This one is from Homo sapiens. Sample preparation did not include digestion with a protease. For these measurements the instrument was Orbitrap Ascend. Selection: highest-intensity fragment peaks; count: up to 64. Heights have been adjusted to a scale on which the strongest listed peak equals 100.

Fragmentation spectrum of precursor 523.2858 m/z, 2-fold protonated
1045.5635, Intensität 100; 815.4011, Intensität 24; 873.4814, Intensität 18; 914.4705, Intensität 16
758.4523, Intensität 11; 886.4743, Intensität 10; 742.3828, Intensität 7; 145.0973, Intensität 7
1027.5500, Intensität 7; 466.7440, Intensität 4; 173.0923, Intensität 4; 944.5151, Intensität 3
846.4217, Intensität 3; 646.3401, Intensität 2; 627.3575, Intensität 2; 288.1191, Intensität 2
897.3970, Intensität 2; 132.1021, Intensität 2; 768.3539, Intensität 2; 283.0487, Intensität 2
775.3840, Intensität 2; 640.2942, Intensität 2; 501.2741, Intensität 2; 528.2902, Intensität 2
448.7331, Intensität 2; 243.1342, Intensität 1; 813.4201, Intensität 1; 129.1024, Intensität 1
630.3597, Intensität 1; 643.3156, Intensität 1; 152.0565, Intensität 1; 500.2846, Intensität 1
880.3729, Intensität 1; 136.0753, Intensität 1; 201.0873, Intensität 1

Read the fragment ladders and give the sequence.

The 2+ precursor at m/z 523.2858 corresponds to a neutral mass of 1044.557 Da.

y-ion series, C-terminus onward, starting at 19.018 (water plus a proton):
y1 132.1021: +113.0843 = L/I
y? 630.3597: +498.2576 = a gap, left open
y? 758.4523: +128.0926 = K
y? 873.4814: +115.0291 = D
y? 944.5151: +71.0337 = A
Delta (MH+ - last y): 101.05 = T

The b-ion series, read from the N-terminus, with a start of 1.007 (one proton):
b2 173.0923: +172.0850 = possibly A + T
b3 288.1191: +115.0268 = D
b? 815.4011: +527.2820 = a gap, left open
b? 914.4705: +99.0694 = V
The last b ion falls 113.08 short of MH+ minus water, which corresponds to L/I

The complement of y 630.3597 lies 399.19 from b 815.4011: a gap, left open

That gives TADK[gap 399.19]VL; these steps do not settle the rest. Any L could be I.

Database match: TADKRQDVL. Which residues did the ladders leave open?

Gap 399.19 -> RQD (399.187)
Total: 1044.556 Da calculated, 1044.557 Da from the precursor.

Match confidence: 0.99
Peaks accounted for: 132.1021 -> y1 | 630.3597 -> y5 | 758.4523 -> y6 | 873.4814 -> y7 | 944.5151 -> y8 | 173.0923 -> b2 | 288.1191 -> b3 | 815.4011 -> b7 | 914.4705 -> b8 | 448.7331 -> b8-H2O^2+ | 145.0973 -> a2 | 886.4743 -> a8 | 1045.5635 -> precursor | 528.2902 -> internal-DKRQ